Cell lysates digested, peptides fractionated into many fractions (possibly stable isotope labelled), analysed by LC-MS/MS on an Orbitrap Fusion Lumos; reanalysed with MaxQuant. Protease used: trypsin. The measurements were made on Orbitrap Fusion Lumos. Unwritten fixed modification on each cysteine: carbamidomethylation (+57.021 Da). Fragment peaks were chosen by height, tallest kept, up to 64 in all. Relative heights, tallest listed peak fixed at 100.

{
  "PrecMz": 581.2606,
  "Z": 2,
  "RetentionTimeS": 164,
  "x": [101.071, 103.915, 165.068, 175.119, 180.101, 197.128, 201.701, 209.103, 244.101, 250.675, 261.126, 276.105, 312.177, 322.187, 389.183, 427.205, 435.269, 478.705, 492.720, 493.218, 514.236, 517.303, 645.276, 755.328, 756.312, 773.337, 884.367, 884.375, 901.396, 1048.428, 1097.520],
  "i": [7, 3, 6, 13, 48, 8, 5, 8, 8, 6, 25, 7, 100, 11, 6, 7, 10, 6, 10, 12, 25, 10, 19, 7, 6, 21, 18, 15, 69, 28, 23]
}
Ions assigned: 312.177 is y2, 901.396 is y7, 1048.428 is y8, 261.126 is b2, 514.236 is y4, 773.337 is y6, 645.276 is y5, 884.367 is y7-17, 175.119 is y1, 197.128 is b2-64, 427.205 is y3, 755.328 is y6-18, 101.071 is imm(Q), 389.183 is b3, 756.312 is y6-17
Putative peptide: IM[+15.9949]QQMSDHR
Probability: 99%
Modifications: oxidation on M2; Theoretical neutral mass: 1160.5067 Da; Bond coverage: 8 of 8; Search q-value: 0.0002; Observed mass: 1160.507 Da; Order not shown by the fragments: none